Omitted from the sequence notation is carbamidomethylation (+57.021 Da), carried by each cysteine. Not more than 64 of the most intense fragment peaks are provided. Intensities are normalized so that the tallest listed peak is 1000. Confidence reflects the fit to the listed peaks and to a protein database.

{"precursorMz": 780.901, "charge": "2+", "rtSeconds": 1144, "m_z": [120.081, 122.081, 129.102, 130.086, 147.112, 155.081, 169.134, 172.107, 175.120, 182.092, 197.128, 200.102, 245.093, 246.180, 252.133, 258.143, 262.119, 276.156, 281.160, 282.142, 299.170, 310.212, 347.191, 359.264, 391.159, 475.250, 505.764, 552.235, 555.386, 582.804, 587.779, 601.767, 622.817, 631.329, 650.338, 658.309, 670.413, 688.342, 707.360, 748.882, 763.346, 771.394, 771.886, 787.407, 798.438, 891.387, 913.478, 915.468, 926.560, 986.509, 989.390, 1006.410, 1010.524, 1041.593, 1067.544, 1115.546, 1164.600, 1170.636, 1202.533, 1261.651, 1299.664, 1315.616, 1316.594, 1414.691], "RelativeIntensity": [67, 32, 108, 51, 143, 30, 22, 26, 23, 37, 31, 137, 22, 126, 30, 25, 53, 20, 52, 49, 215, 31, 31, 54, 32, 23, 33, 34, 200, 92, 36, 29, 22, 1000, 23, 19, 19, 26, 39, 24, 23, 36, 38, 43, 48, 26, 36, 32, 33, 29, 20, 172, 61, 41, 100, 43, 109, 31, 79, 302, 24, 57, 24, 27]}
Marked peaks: {"147.112": "y_1", "246.180": "y_2", "359.264": "y_3", "555.386": "y_5", "670.413": "y_6", "926.560": "y_8", "1041.593": "y_9", "1170.636": "y_10", "1299.664": "y_11", "650.338": "y_11 2+", "707.360": "y_12 2+", "262.119": "b_2", "391.159": "b_3", "891.387": "b_7", "1006.410": "b_8", "552.235": "b_9 2+", "1202.533": "b_10", "601.767": "b_10 2+", "1315.616": "b_11", "658.309": "b_11 2+", "1414.691": "b_12", "129.102": "y_1-H2O", "130.086": "y_1-NH3", "245.093": "b_2-NH3", "989.390": "b_8-NH3", "771.886": "precursor-H2O 2+", "310.212": "internal PVI", "120.081": "F immonium"}
Possible identities:
1. FNEEDKQDPVIVK (prob. 0.99)
PTMs: none
Formula: C69H109N17O24
Theoretical neutral mass: 1559.7831 Da
Measured neutral mass: 1559.787 Da
Stretches of unproven order: K6-Q7

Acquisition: Proteolysis was carried out with trypsin. These are HCD spectra.